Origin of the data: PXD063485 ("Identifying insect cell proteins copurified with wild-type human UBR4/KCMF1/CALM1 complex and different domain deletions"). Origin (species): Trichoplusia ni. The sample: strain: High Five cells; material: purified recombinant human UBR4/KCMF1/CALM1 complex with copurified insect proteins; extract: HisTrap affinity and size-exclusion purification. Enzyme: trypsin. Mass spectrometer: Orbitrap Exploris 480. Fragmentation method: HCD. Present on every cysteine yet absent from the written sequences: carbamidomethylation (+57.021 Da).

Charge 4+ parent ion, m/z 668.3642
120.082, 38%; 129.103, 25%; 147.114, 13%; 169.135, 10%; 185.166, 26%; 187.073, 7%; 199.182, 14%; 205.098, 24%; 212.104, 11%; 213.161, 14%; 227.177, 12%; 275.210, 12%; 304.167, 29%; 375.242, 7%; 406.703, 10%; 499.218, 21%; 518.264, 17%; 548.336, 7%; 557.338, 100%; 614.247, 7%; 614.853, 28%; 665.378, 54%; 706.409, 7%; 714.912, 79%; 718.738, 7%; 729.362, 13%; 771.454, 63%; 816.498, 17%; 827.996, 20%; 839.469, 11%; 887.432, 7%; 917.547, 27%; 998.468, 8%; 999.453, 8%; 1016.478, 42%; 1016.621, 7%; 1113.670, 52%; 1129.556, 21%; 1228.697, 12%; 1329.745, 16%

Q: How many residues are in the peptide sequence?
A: It has 25 residues.

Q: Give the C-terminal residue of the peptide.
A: Lysine, i.e. K.

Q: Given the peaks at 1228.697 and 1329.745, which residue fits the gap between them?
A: With a residue mass of 101.048, threonine (T) matches the gap of 101.048.

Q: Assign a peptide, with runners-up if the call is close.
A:
#1 FGVVDPNTGEIIVTDPVTGKQEVKK (confidence 0.99)

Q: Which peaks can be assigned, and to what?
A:
| m/z | ion |
|---|---|
| 120.082 | immonium F |
| 129.103 | y1-H2O |
| 147.114 | y1 |
| 185.166 | internal IV-CO |
| 187.073 | internal GE |
| 199.182 | internal II-CO |
| 205.098 | b2 |
| 212.104 | internal PN |
| 213.161 | internal IV |
| 227.177 | internal II |
| 275.210 | y2 |
| 304.167 | b3 |
| 499.218 | internal PNTGE |
| 518.264 | b5 |
| 548.336 | y10-H2O²⁺ |
| 557.338 | y10²⁺ |
| 614.853 | y11²⁺ |
| 665.378 | y12²⁺ |
| 714.912 | y13²⁺ |
| 729.362 | b7 |
| 771.454 | y14²⁺ |
| 816.498 | y7 |
| 827.996 | y15²⁺ |
| 887.432 | b9 |
| 917.547 | y8 |
| 998.468 | b10-H2O |
| 999.453 | b10-NH3 |
| 1016.478 | b10 |
| 1016.621 | y9 |
| 1113.670 | y10 |
| 1129.556 | b11 |
| 1228.697 | y11 |
| 1329.745 | y12 |

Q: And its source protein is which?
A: Protein 4.1 homolog isoform X1 (LOC113494423, A0A7E5VJS5), residues 1373 to 1397.

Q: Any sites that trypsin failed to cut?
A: 2: after K20 and K24.

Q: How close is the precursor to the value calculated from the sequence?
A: Against the calculated m/z of 668.3642, the error is 0.0 ppm.

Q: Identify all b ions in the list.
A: b2, b3, b5, b7, b9, b10 and b11.